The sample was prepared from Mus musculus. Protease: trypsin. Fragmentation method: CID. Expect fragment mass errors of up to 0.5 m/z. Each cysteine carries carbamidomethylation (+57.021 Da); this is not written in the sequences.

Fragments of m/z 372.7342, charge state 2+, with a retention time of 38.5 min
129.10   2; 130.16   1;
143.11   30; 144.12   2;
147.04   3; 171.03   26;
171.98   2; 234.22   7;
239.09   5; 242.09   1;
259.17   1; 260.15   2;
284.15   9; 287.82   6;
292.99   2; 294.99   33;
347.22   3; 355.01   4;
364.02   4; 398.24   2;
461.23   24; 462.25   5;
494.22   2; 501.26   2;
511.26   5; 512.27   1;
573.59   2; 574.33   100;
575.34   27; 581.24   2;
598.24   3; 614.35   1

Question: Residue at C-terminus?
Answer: Lysine, symbol K.

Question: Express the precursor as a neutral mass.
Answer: Using (m/z − 1.00728) × 2, the mass is 743.454 Da.

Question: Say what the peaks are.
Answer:
y1: 147.04
y2: 234.22
y3: 347.22
y4: 461.23
y5: 574.33
y5^2+: 287.82
b2: 171.03
b3: 284.15
b4: 398.24
b5: 511.26
b6: 598.24
y1-H2O: 129.10
b5-NH3: 494.22
b6-NH3: 581.24
a2: 143.11
y4 isotope: 462.25
b5 isotope: 512.27
y5 isotope: 575.34

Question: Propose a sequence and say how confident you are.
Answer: GLINLSK (prob. 0.95)

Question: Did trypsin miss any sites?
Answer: Missed sites: 0.

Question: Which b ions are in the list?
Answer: b2, b3, b4, b5 and b6.

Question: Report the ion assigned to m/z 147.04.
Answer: m/z: 147.04 | Ion: y1 | Description: the last residue (K), charge 1+